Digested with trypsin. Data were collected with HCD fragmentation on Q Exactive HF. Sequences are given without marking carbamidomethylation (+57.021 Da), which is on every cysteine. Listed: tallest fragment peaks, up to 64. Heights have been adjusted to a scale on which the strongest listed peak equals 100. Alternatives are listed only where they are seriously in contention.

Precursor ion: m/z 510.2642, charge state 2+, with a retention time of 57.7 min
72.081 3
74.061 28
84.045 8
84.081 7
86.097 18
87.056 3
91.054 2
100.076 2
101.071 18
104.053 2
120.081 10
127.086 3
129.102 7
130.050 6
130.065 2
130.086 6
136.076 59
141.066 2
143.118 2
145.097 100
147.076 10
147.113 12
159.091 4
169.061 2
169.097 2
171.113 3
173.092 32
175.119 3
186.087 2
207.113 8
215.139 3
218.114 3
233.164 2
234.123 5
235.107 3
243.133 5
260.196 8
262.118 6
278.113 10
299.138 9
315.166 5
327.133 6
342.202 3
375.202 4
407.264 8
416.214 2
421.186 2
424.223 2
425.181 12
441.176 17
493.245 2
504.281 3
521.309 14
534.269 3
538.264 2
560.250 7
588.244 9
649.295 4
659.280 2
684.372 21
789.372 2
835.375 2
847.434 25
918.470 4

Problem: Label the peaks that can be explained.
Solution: 147.113 is y1 | 260.196 is y2 | 407.264 is y3 | 521.309 is y4 | 684.372 is y5 | 847.434 is y6 | 424.223 is y6++ | 918.470 is y7 | 173.092 is b2 | 129.102 is y1-H2O | 130.086 is y1-NH3 | 504.281 is y4-NH3 | 74.061 is a1 | 145.097 is a2 | 207.113 is int(AY-CO) | 234.123 is int(NF-CO) | 235.107 is int(AY) | 262.118 is int(NF) | 278.113 is int(YN) | 299.138 is int(YY-CO) | 327.133 is int(YY) | 375.202 is int(NFI) | 425.181 is int(YNF) | 441.176 is int(YYN) | 538.264 is int(YNFI) | 588.244 is int(YYNF) | 84.081 is immonium K-NH3 | 86.097 is immonium L/I | 87.056 is immonium N | 120.081 is immonium F | 136.076 is immonium Y

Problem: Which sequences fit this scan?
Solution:
  TAYYNFIK: 0.99

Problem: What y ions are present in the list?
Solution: y1, y2, y3, y4, y5, y6 and y7.

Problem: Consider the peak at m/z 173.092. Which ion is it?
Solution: mz=173.092; ion=b2; description=the first 2 residues (TA), charge 1+

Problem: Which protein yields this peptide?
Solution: Uncharacterized protein (PBR_1494, D8DTR0), residues 222 to 229.